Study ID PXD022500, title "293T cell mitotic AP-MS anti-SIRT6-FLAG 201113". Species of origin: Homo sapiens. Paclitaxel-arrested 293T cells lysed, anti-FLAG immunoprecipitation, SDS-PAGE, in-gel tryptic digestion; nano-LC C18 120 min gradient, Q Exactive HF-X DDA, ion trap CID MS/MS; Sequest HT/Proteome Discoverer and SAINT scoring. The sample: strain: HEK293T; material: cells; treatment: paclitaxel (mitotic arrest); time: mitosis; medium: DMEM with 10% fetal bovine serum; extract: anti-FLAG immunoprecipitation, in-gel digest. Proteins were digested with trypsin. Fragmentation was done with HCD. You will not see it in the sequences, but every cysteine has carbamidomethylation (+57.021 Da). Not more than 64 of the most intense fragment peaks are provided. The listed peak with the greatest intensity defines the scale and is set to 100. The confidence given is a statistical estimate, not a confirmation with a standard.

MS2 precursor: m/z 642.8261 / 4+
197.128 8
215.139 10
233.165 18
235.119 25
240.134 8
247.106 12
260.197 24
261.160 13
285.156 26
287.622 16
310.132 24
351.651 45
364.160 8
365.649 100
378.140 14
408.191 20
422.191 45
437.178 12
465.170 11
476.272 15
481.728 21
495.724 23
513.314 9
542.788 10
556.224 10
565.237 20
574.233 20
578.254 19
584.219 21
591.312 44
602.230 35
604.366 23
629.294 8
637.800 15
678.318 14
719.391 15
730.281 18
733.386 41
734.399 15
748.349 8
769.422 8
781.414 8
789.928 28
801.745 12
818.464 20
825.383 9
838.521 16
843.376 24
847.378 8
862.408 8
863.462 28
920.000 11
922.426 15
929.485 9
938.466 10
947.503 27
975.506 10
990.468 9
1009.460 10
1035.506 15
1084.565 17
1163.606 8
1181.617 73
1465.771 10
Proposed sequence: not identified
Observed mass: 2567.275 Da